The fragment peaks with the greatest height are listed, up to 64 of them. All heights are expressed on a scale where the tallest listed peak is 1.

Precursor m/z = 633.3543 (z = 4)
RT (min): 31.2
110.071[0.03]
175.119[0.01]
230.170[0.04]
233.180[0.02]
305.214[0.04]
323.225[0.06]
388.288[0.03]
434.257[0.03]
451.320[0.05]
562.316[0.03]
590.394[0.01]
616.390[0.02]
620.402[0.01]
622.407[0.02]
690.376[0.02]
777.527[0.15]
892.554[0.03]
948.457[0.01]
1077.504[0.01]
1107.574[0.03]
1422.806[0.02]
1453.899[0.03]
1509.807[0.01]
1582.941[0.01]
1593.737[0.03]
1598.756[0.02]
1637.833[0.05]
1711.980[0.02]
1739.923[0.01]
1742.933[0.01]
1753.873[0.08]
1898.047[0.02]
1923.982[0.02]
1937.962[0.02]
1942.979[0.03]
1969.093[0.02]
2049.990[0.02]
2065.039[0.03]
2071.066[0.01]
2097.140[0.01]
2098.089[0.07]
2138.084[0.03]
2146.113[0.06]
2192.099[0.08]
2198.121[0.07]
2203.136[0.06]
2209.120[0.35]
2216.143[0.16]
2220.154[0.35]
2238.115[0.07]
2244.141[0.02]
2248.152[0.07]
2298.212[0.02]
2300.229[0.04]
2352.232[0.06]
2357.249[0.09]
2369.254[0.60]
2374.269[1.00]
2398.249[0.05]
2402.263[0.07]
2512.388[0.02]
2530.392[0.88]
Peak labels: 451.32 = y(1) +K(+304.21), 777.53 = y(4) +AVR, 892.55 = y(5) +D, 1453.90 = y(7) +K(+304.21)E, 1582.94 = y(8) +E, 1711.98 = y(9) +E, 1898.05 = y(11) +GE, 1969.09 = y(12) +A, 2097.14 = y(13) +Q, 434.26 = b(1) +(+304.21)-E, 562.32 = b(2) +Q, 690.38 = b(4) +AG, 948.46 = b(6) +EE, 1077.50 = b(7) +E, 1509.81 = b(8) +K(+304.21), 1753.87 = b(10) +ED, 1923.98 = b(12) +AV, 590.39 = y(2)-NH3, 2530.39 = precursor, 305.21 = tag ion
What it could be:
#1 (+304.21)-EQAGEEEK(+304.21)EDAVRK(+304.21) [90%]
Modifications: a TMTpro tag on the N-terminus, a TMTpro tag on K8 and a TMTpro tag on K14
Formula: C89[13C]21H183N23[15N]6O37
Calculated monoisotopic mass: 2529.3856 Da
Error: +1.0 ppm
Bond coverage: 12 of 13
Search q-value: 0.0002
Order not shown by the fragments: A11-V12

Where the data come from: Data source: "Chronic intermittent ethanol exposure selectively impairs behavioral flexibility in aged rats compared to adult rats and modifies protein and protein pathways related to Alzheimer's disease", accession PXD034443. The sample is from Rattus norvegicus. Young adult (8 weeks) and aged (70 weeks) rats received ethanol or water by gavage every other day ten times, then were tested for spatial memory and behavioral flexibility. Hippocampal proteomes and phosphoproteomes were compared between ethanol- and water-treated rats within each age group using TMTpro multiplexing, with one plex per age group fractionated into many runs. Enzyme: trypsin. The instrument used was Q Exactive HF.